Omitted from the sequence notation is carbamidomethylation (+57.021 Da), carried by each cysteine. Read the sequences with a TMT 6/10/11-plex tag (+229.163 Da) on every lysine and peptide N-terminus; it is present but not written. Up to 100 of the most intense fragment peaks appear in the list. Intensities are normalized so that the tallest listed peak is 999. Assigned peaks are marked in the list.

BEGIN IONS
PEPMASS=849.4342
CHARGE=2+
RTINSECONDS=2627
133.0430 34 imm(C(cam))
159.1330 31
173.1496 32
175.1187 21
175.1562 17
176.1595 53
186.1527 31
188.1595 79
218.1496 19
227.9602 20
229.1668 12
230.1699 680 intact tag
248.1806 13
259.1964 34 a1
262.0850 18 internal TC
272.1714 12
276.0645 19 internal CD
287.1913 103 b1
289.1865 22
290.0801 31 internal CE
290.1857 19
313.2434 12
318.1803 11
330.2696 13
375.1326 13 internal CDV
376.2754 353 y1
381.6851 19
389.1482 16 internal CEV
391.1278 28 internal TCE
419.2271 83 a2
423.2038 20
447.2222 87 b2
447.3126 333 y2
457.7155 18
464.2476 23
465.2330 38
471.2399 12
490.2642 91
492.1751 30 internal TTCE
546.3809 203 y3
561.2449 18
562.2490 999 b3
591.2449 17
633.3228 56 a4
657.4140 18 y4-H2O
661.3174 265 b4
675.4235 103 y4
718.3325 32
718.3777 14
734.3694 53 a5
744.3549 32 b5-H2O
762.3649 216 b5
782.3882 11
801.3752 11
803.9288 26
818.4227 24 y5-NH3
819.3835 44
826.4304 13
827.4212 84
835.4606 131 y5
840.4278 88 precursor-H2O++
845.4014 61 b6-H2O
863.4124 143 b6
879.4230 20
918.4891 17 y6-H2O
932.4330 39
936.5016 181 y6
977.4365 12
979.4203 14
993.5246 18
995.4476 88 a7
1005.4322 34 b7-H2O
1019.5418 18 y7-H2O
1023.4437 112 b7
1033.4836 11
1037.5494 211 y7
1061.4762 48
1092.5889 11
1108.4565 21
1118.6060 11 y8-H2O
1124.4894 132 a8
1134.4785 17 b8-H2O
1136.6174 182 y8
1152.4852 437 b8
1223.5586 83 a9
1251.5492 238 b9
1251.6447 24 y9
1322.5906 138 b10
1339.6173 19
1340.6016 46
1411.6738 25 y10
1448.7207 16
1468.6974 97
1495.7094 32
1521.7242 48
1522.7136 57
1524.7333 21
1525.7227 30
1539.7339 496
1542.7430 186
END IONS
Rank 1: GCDVTTCEVAK
Probability: 0.99
Alternative assignments: n/a
Elemental formula: C64[13C]8H122N16[15N]2O24S2; Share of listed intensity explained: 74%; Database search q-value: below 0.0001; From protein: Coronin (coro, A0A0B4KEJ7); Position in protein: 323-333; Species: Drosophila melanogaster

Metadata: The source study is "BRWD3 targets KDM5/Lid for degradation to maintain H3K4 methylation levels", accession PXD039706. The specimen is from Drosophila melanogaster. Experimental condition: material: embryos; time: 18-24 h after egg laying; extract: anti-HA immunoprecipitation; mixed conditions: BRWD3-HA IP and Oregon-R control IP, 3 replicates each. Protein digestion was performed with trypsin. The fragmentation method was HCD, and the measurements were made on Orbitrap Fusion.